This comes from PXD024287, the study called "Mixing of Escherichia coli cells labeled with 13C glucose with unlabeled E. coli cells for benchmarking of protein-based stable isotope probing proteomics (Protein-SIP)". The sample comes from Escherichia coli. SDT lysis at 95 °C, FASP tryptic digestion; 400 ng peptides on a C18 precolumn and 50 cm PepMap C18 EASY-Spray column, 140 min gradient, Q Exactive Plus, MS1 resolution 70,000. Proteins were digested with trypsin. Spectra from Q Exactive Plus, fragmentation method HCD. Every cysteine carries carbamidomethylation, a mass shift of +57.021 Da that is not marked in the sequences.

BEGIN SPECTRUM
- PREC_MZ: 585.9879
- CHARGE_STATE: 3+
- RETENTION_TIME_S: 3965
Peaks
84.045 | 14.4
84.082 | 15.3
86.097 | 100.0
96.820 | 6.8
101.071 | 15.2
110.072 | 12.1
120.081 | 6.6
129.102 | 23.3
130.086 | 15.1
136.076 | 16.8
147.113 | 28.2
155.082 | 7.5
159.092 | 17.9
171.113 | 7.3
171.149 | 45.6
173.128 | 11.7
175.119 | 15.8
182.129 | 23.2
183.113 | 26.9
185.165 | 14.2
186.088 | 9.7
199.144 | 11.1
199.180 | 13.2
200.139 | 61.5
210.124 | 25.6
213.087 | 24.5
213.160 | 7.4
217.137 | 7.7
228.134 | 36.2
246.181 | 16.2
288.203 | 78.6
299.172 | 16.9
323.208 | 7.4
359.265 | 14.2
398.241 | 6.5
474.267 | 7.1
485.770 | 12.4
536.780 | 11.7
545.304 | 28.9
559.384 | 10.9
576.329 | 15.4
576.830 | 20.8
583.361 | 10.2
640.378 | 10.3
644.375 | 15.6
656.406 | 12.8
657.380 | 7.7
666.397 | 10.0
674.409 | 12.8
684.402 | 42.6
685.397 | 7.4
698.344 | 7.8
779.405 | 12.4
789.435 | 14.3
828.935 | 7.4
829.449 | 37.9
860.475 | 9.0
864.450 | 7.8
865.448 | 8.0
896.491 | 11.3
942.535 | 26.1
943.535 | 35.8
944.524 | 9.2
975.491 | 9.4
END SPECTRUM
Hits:
* VVDRLTPDADDTVLVK (near certain, 99%)
Formula: C76H130N20O27 | Precursor mass error: +0.3 ppm | Explained intensity: 38% | Cleavages seen: 12 of 15
Matched peaks:
* 84.082 = Imm-K-17
* 86.097 = Imm-L/I
* 129.102 = y1-18
* 130.086 = y1-17
* 147.113 = y1
* 171.149 = a2
* 199.144 = b2
* 246.181 = y2
* 359.265 = y3
* 536.780 = y10^2+
* 559.384 = y5
* 583.361 = b5
* 656.406 = y6-18
* 657.380 = y6-17
* 666.397 = b6-18
* 674.409 = y6
* 684.402 = b6
* 779.405 = y14^2+
* 789.435 = y7
* 828.935 = y15^2+
* 860.475 = y8
* 896.491 = b8
* 975.491 = y9
Apparently also in the isolation window: QVIGQVAADLR, charge 2, m/z 585.33; its peaks: y1 175.119, b2 228.134, y2 288.203, b4 398.241, y4 474.267, y5 545.304, y6 644.375, y8 829.449, y9 942.535